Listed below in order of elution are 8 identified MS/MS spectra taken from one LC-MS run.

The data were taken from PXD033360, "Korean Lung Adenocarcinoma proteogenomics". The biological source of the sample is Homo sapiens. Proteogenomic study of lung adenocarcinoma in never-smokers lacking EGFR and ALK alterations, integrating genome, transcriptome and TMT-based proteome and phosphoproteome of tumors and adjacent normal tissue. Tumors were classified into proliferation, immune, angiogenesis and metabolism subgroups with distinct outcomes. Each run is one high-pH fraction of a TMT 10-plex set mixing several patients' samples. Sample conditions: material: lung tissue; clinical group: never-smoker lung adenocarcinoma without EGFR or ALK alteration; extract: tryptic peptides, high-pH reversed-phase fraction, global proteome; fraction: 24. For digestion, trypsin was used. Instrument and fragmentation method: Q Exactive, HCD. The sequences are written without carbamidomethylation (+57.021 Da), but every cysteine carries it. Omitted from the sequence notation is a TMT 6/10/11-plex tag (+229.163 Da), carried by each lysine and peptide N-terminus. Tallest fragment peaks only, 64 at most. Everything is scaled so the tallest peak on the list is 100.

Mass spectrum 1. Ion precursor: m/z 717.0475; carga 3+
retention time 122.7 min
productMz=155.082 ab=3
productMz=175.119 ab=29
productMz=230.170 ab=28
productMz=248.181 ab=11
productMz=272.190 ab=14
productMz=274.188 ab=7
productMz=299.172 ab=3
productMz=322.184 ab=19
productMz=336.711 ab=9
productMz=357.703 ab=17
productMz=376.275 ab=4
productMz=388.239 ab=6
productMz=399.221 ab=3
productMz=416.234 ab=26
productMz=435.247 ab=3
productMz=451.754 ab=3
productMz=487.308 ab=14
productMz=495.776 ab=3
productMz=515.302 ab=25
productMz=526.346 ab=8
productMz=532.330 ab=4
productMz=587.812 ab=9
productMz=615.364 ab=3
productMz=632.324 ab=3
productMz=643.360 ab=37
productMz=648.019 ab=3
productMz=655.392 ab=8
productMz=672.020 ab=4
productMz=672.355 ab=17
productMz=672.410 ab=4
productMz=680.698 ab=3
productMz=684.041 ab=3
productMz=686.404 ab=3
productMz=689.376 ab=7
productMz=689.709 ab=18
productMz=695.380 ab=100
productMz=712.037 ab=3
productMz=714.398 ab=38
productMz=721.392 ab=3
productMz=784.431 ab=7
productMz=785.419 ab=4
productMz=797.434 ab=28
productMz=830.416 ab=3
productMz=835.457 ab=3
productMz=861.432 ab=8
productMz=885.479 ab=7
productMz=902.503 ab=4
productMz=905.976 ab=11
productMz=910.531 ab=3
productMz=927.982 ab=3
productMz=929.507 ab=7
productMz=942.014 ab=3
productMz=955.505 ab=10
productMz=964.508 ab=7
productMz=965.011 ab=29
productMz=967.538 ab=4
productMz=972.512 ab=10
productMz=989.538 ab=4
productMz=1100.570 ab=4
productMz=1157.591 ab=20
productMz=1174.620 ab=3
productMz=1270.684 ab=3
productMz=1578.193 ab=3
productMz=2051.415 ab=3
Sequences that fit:
- GEVQAM[Oxidation]LGQSTEELRVR selected as M+1 | 99%
Modifications: oxidation on M6 | Explained intensity: 69% | Bond coverage: 12 of 16 | Measured neutral mass: 2148.121 Da (M+1 peak) | Residues whose order the peaks leave open: G1-E2, G8-Q9, T11-E12, L14-R15
Explained peaks:
m/z 175.12: y1
m/z 274.19: y2
m/z 272.19: y4 2+
m/z 672.41: y5
m/z 336.71: y5 2+
m/z 902.50: y7
m/z 451.75: y7 2+
m/z 989.54: y8
m/z 1174.62: y10
m/z 587.81: y10 2+
m/z 416.23: b2
m/z 515.30: b3
m/z 643.36: b4
m/z 714.40: b5
m/z 861.43: b6
m/z 526.35: y4-NH3
m/z 655.39: y5-NH3
m/z 784.43: y6-NH3
m/z 885.48: y7-NH3
m/z 972.51: y8-NH3
m/z 1100.57: y9-NH3
m/z 1157.59: y10-NH3
m/z 1270.68: y11-NH3
m/z 797.43: b6-CH4SO
m/z 967.54: b8-CH4SO
m/z 388.24: a2
m/z 487.31: a3
m/z 615.36: a4
m/z 686.40: a5
m/z 695.38: parent-CH4SO 3+
m/z 299.17: internal VQA
m/z 230.17: intact tag

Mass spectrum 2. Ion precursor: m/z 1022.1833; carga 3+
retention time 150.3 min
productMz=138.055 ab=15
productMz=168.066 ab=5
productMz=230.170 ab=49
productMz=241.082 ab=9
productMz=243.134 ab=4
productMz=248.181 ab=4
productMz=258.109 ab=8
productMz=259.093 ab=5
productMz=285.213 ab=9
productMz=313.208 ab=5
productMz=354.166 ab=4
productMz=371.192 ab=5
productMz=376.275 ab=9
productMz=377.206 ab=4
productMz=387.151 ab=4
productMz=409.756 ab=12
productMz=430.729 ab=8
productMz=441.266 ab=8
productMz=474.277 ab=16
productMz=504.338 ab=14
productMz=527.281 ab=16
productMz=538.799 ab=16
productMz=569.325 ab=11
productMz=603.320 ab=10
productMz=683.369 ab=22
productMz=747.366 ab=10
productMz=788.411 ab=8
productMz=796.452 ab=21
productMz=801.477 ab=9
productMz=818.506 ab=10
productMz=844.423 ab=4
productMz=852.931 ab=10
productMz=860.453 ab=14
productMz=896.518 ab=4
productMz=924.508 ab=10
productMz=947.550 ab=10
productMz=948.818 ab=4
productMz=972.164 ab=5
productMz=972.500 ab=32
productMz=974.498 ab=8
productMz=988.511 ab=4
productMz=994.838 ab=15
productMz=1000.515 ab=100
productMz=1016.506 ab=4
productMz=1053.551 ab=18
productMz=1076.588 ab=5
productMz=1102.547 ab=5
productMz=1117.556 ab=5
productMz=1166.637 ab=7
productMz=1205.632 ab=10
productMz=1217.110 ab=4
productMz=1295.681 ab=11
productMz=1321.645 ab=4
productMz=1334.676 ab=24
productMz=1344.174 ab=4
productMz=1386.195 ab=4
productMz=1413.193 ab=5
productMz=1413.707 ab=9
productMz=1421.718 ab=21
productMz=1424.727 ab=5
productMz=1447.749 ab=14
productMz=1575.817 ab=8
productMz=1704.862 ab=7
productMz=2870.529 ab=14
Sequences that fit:
- M[Oxidation]QQNIQELEEQLEEEESARQK selected as M+1 | 99%
Modifications: oxidation on M1 | Explained intensity: 69% | Bond coverage: 15 of 20 | Measured neutral mass: 3063.528 Da (M+1 peak) | Residues whose order the peaks leave open: Q2-N4, L8-E9, S17-R19
Explained peaks:
m/z 376.28: y1
m/z 504.34: y2
m/z 818.51: y5
m/z 409.76: y5 2+
m/z 947.55: y6
m/z 474.28: y6 2+
m/z 1076.59: y7
m/z 538.80: y7 2+
m/z 1205.63: y8
m/z 603.32: y8 2+
m/z 1334.68: y9
m/z 1447.75: y10
m/z 1575.82: y11
m/z 788.41: y11 2+
m/z 1704.86: y12
m/z 852.93: y12 2+
m/z 1102.55: y16 2+
m/z 1344.17: y20 2+
m/z 377.21: b1
m/z 747.37: b4
m/z 860.45: b5
m/z 988.51: b6
m/z 1117.56: b7
m/z 801.48: y5-NH3
m/z 844.42: y12-NH3 2+
m/z 441.27: b2-CH4SO
m/z 569.33: b3-CH4SO
m/z 683.37: b4-CH4SO
m/z 796.45: b5-CH4SO
m/z 924.51: b6-CH4SO
m/z 1053.55: b7-CH4SO
m/z 1166.64: b8-CH4SO
m/z 1295.68: b9-CH4SO
m/z 1424.73: b10-CH4SO
m/z 1000.52: parent-CH4SO 3+
m/z 371.19: internal IQE
m/z 387.15: internal EEQ
m/z 230.17: intact tag

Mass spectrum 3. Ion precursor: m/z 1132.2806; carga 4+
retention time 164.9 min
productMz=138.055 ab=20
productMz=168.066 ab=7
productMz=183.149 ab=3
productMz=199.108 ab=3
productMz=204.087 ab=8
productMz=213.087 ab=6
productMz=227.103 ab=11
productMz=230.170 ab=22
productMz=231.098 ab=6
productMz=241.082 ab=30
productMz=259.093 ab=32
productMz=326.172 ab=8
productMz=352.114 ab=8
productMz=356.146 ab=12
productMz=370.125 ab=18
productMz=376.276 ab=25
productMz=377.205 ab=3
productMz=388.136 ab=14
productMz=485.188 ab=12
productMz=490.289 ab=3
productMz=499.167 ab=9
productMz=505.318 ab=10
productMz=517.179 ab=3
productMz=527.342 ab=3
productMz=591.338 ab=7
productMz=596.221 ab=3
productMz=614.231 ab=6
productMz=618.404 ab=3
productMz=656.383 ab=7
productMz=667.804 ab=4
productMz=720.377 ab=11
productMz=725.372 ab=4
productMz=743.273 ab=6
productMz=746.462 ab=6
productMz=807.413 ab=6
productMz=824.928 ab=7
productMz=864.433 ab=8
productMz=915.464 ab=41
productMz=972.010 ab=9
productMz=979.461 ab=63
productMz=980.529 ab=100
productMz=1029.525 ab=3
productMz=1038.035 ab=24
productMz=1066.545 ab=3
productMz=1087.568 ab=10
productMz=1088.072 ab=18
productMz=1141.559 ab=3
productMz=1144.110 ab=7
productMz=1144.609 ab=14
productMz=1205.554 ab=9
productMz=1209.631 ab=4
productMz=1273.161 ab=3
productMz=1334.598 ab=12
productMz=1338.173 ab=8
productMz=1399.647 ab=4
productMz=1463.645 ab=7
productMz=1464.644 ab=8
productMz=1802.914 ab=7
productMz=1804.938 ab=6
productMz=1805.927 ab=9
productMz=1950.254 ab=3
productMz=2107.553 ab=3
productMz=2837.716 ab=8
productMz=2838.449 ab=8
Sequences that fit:
- M[Oxidation]LTESGDPEEEEEEEEELVDPLTTVREQCEQLEK selected as M+2 | 99%
Modifications: oxidation on M1 | Explained intensity: 83% | Bond coverage: 20 of 33 | Measured neutral mass: 4525.093 Da (M+2 peak) | Residues whose order the peaks leave open: P8-E9, P21-T23, T24-E30
Explained peaks:
m/z 376.28: y1
m/z 505.32: y2
m/z 618.40: y3
m/z 746.46: y4
m/z 824.93: y11 2+
m/z 980.53: y14 2+
m/z 1038.04: y15 2+
m/z 1087.57: y16 2+
m/z 1144.11: y17 2+
m/z 1273.16: y19 2+
m/z 377.21: b1
m/z 490.29: b2
m/z 591.34: b3
m/z 720.38: b4
m/z 807.41: b5
m/z 864.43: b6
m/z 979.46: b7
m/z 1205.55: b9
m/z 1334.60: b10
m/z 1463.65: b11
m/z 972.01: y14-NH3 2+
m/z 1029.53: y15-NH3 2+
m/z 527.34: b3-CH4SO
m/z 656.38: b4-CH4SO
m/z 915.46: b7-CH4SO
m/z 1141.56: b9-CH4SO
m/z 1399.65: b11-CH4SO
m/z 199.11: internal PE-CO
m/z 213.09: internal DP
m/z 227.10: internal PE
m/z 231.10: internal TE
m/z 241.08: internal EE-H2O
m/z 259.09: internal EE
m/z 326.17: internal DPL
m/z 356.15: internal PEE
m/z 370.13: internal EEE-H2O
m/z 388.14: internal EEE
m/z 485.19: internal PEEE
m/z 517.18: internal EEEE
m/z 614.23: internal PEEEE
m/z 743.27: internal PEEEEE
m/z 230.17: intact tag
m/z 1088.07: y16 2+ isotope
m/z 1144.61: y17 2+ isotope
m/z 1464.64: b11 isotope

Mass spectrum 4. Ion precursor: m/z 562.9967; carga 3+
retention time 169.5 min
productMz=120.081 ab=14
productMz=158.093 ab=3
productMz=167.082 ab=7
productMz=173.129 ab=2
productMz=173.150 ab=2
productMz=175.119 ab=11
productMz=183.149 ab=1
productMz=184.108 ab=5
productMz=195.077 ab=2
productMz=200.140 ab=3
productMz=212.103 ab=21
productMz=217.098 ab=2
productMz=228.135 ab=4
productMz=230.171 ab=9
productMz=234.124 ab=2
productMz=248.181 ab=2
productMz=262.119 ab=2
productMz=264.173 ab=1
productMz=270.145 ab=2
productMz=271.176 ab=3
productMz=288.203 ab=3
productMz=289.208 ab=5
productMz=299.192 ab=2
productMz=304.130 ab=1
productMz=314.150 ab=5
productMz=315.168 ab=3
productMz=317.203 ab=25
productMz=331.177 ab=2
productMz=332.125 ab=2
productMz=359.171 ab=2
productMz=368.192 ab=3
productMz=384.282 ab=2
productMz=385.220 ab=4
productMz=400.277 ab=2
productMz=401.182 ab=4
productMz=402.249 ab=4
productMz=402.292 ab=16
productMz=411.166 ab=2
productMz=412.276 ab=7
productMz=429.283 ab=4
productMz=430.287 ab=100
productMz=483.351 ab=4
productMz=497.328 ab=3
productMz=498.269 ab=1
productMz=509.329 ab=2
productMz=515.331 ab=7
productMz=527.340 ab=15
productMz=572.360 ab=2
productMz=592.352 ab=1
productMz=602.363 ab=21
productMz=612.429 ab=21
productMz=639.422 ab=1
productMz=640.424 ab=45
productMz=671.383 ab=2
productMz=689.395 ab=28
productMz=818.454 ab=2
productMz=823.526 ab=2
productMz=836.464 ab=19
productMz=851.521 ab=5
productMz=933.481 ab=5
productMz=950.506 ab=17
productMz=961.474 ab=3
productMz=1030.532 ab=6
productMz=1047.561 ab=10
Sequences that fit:
- SLPLPNFSSLNLR | 99%
Modifications: only the fixed ones | Precursor mass error: +0.9 ppm | Explained intensity: 87% | Bond coverage: 12 of 12 | Measured neutral mass: 1685.968 Da | Residues whose order the peaks leave open: none
Explained peaks:
m/z 175.12: y1
m/z 288.20: y2
m/z 402.25: y3
m/z 515.33: y4
m/z 602.36: y5
m/z 689.40: y6
m/z 836.46: y7
m/z 950.51: y8
m/z 1047.56: y9
m/z 317.20: b1
m/z 430.29: b2
m/z 527.34: b3
m/z 640.42: b4
m/z 851.52: b6
m/z 158.09: y1-NH3
m/z 271.18: y2-NH3
m/z 385.22: y3-NH3
m/z 671.38: y6-H2O
m/z 818.45: y7-H2O
m/z 933.48: y8-NH3
m/z 1030.53: y9-NH3
m/z 412.28: b2-H2O
m/z 509.33: b3-H2O
m/z 289.21: a1
m/z 402.29: a2
m/z 612.43: a4
m/z 823.53: a6
m/z 184.11: internal PN-CO
m/z 200.14: internal LN-CO
m/z 212.10: internal PN
m/z 228.14: internal LN
m/z 234.12: internal NF-CO
m/z 262.12: internal NF
m/z 315.17: internal SLN
m/z 359.17: internal PNF
m/z 120.08: immonium F
m/z 230.17: intact tag

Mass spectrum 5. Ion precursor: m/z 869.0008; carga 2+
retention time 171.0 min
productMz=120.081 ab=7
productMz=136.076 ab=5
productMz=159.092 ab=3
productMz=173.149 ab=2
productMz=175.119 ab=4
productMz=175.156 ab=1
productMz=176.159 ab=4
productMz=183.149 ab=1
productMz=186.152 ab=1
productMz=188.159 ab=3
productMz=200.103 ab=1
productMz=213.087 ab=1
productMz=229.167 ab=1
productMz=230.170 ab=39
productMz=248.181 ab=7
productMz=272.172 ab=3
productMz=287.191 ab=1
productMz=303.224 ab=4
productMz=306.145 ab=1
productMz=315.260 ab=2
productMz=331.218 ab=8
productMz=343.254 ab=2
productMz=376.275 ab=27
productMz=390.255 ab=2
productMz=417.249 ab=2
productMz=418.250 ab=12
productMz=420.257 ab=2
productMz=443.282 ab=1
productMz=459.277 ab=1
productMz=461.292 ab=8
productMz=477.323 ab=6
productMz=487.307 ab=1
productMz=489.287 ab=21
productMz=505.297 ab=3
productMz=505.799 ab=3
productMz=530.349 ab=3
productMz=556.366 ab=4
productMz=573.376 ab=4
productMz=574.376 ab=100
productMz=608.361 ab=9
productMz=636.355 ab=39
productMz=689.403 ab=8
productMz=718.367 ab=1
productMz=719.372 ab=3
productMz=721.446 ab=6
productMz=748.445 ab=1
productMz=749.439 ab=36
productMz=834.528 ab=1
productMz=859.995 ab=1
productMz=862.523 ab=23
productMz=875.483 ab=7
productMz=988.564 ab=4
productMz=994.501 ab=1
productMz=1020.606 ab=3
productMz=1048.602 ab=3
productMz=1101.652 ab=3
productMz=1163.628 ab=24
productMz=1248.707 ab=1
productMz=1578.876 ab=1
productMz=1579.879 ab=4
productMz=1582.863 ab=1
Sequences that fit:
- TSAFLLWDPTK | 99%
Modifications: only the fixed ones | Precursor mass error: -2.5 ppm | Explained intensity: 85% | Bond coverage: 10 of 10 | Measured neutral mass: 1735.987 Da | Residues whose order the peaks leave open: none
Explained peaks:
m/z 376.28: y1
m/z 477.32: y2
m/z 574.38: y3
m/z 689.40: y4
m/z 875.48: y5
m/z 988.56: y6
m/z 1101.65: y7
m/z 331.22: b1
m/z 418.25: b2
m/z 489.29: b3
m/z 636.36: b4
m/z 749.44: b5
m/z 862.52: b6
m/z 1048.60: b7
m/z 1163.63: b8
m/z 556.37: y3-H2O
m/z 303.22: a1
m/z 390.26: a2
m/z 461.29: a3
m/z 608.36: a4
m/z 721.45: a5
m/z 834.53: a6
m/z 1020.61: a7
m/z 860.00: parent-H2O 2+
m/z 213.09: internal DP
m/z 306.15: internal SAF
m/z 120.08: immonium F
m/z 159.09: immonium W
m/z 230.17: intact tag

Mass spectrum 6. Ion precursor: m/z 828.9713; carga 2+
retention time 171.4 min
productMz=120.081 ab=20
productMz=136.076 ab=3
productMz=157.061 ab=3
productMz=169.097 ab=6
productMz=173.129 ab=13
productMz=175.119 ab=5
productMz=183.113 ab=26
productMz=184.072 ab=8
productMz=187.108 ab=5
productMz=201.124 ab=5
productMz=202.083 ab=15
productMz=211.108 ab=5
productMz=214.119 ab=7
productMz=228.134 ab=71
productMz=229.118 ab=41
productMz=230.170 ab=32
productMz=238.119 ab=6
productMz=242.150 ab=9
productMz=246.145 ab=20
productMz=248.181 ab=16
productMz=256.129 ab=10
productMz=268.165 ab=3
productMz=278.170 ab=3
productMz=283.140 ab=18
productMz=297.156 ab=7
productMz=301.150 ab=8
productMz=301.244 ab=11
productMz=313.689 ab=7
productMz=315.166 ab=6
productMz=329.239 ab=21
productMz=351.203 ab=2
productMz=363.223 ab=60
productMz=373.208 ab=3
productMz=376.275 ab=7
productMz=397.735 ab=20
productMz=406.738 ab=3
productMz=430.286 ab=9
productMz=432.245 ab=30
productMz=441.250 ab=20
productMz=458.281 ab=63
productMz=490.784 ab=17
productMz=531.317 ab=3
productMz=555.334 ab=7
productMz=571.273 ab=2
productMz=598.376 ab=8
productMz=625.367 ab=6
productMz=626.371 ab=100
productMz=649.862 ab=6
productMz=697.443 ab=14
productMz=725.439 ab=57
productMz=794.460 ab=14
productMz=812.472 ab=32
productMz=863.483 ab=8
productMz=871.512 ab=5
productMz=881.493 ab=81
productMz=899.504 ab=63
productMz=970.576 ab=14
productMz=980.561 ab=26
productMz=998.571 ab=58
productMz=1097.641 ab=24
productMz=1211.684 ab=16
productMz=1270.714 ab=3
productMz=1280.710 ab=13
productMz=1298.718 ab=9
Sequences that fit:
- VEPAVSSVVNSIQV | 99%
Modifications: only the fixed ones | Precursor mass error: -1.0 ppm | Explained intensity: 78% | Bond coverage: 12 of 13 | Measured neutral mass: 1655.928 Da | Residues whose order the peaks leave open: Q13-V14
Explained peaks:
m/z 246.15: y2
m/z 329.24: b1
m/z 458.28: b2
m/z 555.33: b3
m/z 626.37: b4
m/z 725.44: b5
m/z 812.47: b6
m/z 899.50: b7
m/z 998.57: b8
m/z 1097.64: b9
m/z 1211.68: b10
m/z 1298.72: b11
m/z 228.13: y2-H2O
m/z 229.12: y2-NH3
m/z 794.46: b6-H2O
m/z 881.49: b7-H2O
m/z 980.56: b8-H2O
m/z 1280.71: b11-H2O
m/z 301.24: a1
m/z 430.29: a2
m/z 598.38: a4
m/z 697.44: a5
m/z 871.51: a7
m/z 970.58: a8
m/z 1270.71: a11
m/z 169.10: internal PA
m/z 173.13: internal SI-CO
m/z 183.11: internal SI-H2O
m/z 184.07: internal NS-H2O
m/z 187.11: internal VS
m/z 201.12: internal SI
m/z 202.08: internal NS
m/z 214.12: internal VN
m/z 242.15: internal IQ
m/z 268.17: internal PAV
m/z 283.14: internal VNS-H2O
m/z 297.16: internal NSI-H2O
m/z 301.15: internal VNS
m/z 315.17: internal NSI
m/z 373.21: internal VSSV
m/z 230.17: intact tag

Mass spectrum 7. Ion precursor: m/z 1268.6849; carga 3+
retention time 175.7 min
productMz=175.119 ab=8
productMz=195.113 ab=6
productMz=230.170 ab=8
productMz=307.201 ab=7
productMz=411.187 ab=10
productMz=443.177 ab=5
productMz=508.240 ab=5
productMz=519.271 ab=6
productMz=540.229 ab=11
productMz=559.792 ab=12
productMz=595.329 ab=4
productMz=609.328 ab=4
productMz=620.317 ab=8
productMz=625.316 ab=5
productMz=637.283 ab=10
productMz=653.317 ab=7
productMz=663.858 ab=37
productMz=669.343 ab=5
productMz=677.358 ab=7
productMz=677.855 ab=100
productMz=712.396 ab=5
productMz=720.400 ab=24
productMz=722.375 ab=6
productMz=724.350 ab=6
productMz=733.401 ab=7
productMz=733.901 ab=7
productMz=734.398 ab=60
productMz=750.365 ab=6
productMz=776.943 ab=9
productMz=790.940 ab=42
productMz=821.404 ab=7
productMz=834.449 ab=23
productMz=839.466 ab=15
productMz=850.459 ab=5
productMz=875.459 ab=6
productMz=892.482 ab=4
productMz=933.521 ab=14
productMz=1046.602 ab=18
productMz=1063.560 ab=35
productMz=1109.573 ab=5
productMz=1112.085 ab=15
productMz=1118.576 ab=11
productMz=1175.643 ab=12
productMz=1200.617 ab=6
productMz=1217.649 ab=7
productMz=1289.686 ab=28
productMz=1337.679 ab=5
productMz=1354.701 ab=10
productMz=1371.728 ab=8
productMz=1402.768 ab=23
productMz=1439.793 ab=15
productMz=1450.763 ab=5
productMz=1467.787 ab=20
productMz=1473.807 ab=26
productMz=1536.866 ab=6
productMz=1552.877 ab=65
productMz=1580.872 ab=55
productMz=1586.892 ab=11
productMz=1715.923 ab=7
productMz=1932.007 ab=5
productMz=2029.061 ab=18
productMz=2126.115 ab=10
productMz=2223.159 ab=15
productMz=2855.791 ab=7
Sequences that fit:
- SGNTFRPEVHLLPPPSEELALNELVTLTCLAR selected as M+1 | 99%
Modifications: only the fixed ones | Explained intensity: 83% | Bond coverage: 22 of 31 | Measured neutral mass: 3803.033 Da (M+1 peak) | Residues whose order the peaks leave open: S1-R6, P7-E8, S16-E17, C29-A31
Explained peaks:
m/z 175.12: y1
m/z 519.27: y4
m/z 620.32: y5
m/z 733.40: y6
m/z 834.45: y7
m/z 933.52: y8
m/z 1046.60: y9
m/z 1175.64: y10
m/z 1289.69: y11
m/z 1402.77: y12
m/z 1473.81: y13
m/z 1586.89: y14
m/z 1715.92: y15
m/z 1932.01: y17
m/z 2029.06: y18
m/z 2126.12: y19
m/z 1063.56: y19 2+
m/z 2223.16: y20
m/z 1112.09: y20 2+
m/z 892.48: b6
m/z 1118.58: b8
m/z 559.79: b8 2+
m/z 1217.65: b9
m/z 609.33: b9 2+
m/z 1354.70: b10
m/z 677.86: b10 2+
m/z 1467.79: b11
m/z 734.40: b11 2+
m/z 1580.87: b12
m/z 790.94: b12 2+
m/z 839.47: b13 2+
m/z 875.46: b6-NH3
m/z 1200.62: b9-NH3
m/z 1337.68: b10-NH3
m/z 669.34: b10-NH3 2+
m/z 1450.76: b11-NH3
m/z 1439.79: a11
m/z 1552.88: a12
m/z 195.11: internal PP
m/z 411.19: internal PPSE
m/z 443.18: internal PSEE
m/z 508.24: internal PPPSE
m/z 540.23: internal PPSEE
m/z 637.28: internal PPPSEE
m/z 653.32: internal PPSEEL
m/z 230.17: intact tag

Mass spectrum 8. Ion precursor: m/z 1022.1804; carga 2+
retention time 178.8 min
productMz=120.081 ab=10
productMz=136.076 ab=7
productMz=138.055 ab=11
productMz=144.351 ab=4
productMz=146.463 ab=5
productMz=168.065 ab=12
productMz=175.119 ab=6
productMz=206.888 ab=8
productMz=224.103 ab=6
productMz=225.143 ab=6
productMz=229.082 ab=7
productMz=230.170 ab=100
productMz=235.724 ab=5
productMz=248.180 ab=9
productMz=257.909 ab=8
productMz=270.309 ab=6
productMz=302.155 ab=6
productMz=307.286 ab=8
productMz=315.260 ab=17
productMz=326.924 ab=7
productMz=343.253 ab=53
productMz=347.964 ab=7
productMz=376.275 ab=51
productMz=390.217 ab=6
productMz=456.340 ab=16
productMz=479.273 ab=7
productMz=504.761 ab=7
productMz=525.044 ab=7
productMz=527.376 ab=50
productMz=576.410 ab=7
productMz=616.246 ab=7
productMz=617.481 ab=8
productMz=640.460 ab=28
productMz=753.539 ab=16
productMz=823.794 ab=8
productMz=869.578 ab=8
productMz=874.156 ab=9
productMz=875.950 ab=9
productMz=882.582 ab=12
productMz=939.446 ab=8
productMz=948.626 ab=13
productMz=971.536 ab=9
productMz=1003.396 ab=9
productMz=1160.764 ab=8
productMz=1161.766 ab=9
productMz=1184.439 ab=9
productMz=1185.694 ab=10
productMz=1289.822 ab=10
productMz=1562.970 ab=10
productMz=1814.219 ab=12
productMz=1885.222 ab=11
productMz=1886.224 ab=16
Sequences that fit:
- LIALLEVLSQKK selected as M+1 | 99%
Modifications: only the fixed ones | Explained intensity: 55% | Bond coverage: 8 of 11 | Measured neutral mass: 2042.346 Da (M+1 peak) | Residues whose order the peaks leave open: V7-L8, S9-K11
Explained peaks:
m/z 376.28: y1
m/z 948.63: y4
m/z 1160.76: y6
m/z 1289.82: y7
m/z 343.25: b1
m/z 456.34: b2
m/z 527.38: b3
m/z 640.46: b4
m/z 753.54: b5
m/z 882.58: b6
m/z 315.26: a1
m/z 230.17: intact tag
m/z 1161.77: y6 isotope